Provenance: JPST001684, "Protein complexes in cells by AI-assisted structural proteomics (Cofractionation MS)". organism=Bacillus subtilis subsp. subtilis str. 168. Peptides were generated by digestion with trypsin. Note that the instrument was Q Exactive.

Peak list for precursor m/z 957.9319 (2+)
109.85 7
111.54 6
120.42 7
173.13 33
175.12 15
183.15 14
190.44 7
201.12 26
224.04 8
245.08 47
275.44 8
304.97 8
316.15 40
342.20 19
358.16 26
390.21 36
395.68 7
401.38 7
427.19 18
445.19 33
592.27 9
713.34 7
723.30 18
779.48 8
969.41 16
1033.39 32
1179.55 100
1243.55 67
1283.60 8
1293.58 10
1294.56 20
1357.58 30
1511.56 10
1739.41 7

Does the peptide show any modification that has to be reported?
Yes, it is modified: oxidation on M10.

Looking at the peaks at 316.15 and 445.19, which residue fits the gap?
The separation is 129.04, consistent with glutamate (E) at residue mass 129.04.

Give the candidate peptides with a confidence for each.
SLDELNPIYM(+15.99)MSDSGAR (highly likely)

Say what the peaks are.
173.13 = a2, 175.12 = y1, 201.12 = b2, 245.08 = internal-DE, 316.15 = b3, 358.16 = internal-LDE, 390.21 = y4, 427.19 = b4-H2O, 445.19 = b4, 592.27 = y6, 723.30 = y7, 969.41 = y9-CH4SO, 1033.39 = y9, 1179.55 = y11-CH4SO, 1243.55 = y11, 1357.58 = y12

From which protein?
DNA-directed RNA polymerase subunit beta' (rpoC, P37871), residues 719 to 735.

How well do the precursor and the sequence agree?
With a calculated m/z of 957.9322, the error comes to -0.3 ppm.

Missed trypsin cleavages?
The peptide contains none.

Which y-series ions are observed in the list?
y1, y4, y6, y7, y9, y11 and y12.